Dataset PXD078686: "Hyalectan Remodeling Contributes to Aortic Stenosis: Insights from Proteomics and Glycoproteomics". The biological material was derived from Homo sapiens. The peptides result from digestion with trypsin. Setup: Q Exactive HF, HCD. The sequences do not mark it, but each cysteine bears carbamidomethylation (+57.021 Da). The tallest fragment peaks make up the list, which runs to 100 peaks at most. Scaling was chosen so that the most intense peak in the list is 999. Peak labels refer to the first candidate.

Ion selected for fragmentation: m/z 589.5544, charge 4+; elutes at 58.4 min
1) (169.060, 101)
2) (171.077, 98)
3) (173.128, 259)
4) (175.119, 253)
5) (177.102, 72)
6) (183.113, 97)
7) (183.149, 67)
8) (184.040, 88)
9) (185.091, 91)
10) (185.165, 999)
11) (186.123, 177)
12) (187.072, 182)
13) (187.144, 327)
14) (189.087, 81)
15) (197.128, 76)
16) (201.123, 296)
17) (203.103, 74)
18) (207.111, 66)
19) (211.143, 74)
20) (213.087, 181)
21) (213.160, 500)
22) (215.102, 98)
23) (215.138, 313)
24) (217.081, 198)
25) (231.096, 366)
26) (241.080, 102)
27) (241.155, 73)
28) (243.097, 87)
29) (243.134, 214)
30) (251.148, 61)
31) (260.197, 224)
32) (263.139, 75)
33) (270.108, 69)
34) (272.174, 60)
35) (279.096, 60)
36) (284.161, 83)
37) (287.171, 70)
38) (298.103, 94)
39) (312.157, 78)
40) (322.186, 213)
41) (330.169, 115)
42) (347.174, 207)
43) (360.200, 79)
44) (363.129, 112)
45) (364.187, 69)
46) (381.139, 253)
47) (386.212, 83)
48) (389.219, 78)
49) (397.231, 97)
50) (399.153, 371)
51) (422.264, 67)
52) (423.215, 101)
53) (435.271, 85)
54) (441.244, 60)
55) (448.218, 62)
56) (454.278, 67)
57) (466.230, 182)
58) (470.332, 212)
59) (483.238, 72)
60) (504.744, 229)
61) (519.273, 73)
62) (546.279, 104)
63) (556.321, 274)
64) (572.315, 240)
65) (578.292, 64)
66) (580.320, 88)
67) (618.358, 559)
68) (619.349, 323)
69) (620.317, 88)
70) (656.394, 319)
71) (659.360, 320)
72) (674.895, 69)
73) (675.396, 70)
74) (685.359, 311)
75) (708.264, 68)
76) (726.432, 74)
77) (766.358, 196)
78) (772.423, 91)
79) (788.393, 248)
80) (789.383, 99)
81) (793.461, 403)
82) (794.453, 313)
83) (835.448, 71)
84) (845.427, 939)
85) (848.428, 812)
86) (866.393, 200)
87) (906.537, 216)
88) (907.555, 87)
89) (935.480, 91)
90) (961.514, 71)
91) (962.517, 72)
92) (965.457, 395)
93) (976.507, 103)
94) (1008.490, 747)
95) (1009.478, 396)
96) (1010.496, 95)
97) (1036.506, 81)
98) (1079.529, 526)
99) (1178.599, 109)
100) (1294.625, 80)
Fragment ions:
175.12 y1
185.17 a2
213.16 b2
287.17 internal TGK
322.19 y2
423.22 y7++
435.27 y3
504.74 y8++
659.36 y5
788.39 y6
845.43 y7
1008.49 y8
1079.53 y9
1178.60 y10
Best candidate: VLVTGKTAEYDVAYGESHLFR
Conf.: 0.99
Elemental formula: C107H163N27O33 | Precursor mass error: -0.9 ppm | Intensity explained: 28% | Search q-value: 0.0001 | Species: Homo sapiens
Probable second peptide in the scan: EGETITEVIHGEPIIK (3+), giving b2 187.07, y2 260.20, y4 470.33, y6 656.39, y7 793.46, y8 906.54